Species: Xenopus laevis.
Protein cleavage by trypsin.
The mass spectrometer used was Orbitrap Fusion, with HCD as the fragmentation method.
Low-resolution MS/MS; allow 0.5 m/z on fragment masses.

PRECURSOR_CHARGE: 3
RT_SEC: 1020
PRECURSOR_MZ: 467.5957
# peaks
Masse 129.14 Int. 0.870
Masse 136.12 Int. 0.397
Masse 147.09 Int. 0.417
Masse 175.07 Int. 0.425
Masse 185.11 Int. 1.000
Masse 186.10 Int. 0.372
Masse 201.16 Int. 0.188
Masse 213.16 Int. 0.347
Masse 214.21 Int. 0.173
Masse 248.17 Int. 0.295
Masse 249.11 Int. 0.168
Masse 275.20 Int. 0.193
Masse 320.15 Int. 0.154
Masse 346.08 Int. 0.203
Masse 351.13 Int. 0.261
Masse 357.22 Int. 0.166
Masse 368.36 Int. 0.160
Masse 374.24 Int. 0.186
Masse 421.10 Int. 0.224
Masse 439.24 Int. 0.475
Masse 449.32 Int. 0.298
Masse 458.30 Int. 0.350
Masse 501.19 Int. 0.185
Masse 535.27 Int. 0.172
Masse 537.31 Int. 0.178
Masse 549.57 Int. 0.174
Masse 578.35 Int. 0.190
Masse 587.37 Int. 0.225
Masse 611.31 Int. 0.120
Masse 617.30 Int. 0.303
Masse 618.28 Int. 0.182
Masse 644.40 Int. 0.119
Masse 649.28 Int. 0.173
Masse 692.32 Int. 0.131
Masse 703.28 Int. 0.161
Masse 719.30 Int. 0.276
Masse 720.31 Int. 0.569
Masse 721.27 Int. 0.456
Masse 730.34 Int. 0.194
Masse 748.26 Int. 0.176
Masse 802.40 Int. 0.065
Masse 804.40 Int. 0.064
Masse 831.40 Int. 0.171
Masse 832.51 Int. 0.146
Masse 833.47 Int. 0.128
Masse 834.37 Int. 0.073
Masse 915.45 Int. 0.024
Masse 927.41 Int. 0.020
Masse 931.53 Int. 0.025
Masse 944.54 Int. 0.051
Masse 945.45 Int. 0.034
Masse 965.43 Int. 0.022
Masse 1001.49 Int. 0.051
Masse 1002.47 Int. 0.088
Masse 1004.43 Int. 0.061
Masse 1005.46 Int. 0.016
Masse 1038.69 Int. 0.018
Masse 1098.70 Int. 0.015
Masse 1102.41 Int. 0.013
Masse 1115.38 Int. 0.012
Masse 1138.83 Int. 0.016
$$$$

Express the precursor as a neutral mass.
1399.765 Da, found by subtracting 1.00728 from the m/z and multiplying the difference by 3.

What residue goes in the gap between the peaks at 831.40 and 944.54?
Taking the difference yields 113.14, in agreement with leucine or isoleucine (L/I), residue mass 113.08.

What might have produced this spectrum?
STNPGITIGDVAKK (0.99)

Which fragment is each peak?
147.09,y(1)
275.20,y(2)
346.08,y(3)
617.30,y(6)
730.34,y(7)
831.40,y(8)
944.54,y(9)
1001.49,y(10)
501.19,y(10)^2+
1098.70,y(11)
421.10,b(9)^2+
129.14,y(1)-H2O
927.41,y(9)-NH3
945.45,y(9) iso1

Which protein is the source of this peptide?
High mobility group protein B3 (hmgb3.L, Q7ZY24), residues 113 to 126.

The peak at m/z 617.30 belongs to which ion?
Identity of m/z 617.30: y(6) - the last 6 residues (GDVAKK), charge 1+.

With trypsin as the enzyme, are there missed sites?
The missed-cleavage count is 1, with no cut after K13.